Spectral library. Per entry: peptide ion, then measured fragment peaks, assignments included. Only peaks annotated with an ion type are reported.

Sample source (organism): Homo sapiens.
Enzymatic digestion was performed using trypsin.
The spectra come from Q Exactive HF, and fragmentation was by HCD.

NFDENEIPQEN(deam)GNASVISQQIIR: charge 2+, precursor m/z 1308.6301
226.082	2	internal EN-H2O
226.118	2	internal PQ
234.124	4	a2
244.092	5	internal EN
245.075	2	internal DE
262.119	5	b2
288.203	2	y2
339.166	2	internal NEI-H2O
355.161	4	internal PQE
357.177	2	internal NEI
359.120	3	internal DEN
373.135	2	internal ENE
377.145	6	b3
401.288	2	y3
488.164	7	internal DENE
506.187	6	b4
529.343	2	y4
603.202	2	b5-NH3
620.230	3	b5
657.403	3	y5
731.268	4	b6-H2O
732.249	12	b6-NH3
744.435	14	y6
749.274	26	b6
844.352	2	b7-H2O
845.331	6	b7-NH3
857.518	9	y7
862.357	6	b7
869.441	1	y16-NH3²⁺
877.957	6	y16²⁺
878.458	10	y16²⁺+i
956.598	2	y8
1043.616	6	y9
1114.647	4	y10
1228.687	2	y11
1285.724	33	y12
1383.717	1	y13-NH3
1400.757	11	y13
1529.793	6	y14
1736.887	6	y16-H2O
1737.882	8	y16-NH3
1754.905	100	y16
1867.977	5	y17
Reliability: confident

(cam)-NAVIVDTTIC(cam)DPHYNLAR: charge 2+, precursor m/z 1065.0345
172.071	7	b1
175.119	6	y1
213.159	2	internal VI
215.114	22	a2
226.082	6	b2-NH3
243.109	74	b2
314.180	2	a3
325.151	13	b3-NH3
342.177	56	b3
438.236	3	b4-NH3
455.261	24	b4
473.283	6	y4
554.326	3	b5
636.342	3	y5
696.345	2	internal PHYNLA
853.438	8	b8-H2O
870.458	100	y7
985.488	6	y8
1145.506	17	y9
1259.598	6	b11
1359.650	9	y11
1460.698	15	y12
1575.715	17	y13
1674.798	21	y14
1787.874	13	y15
Reliability: fairly confident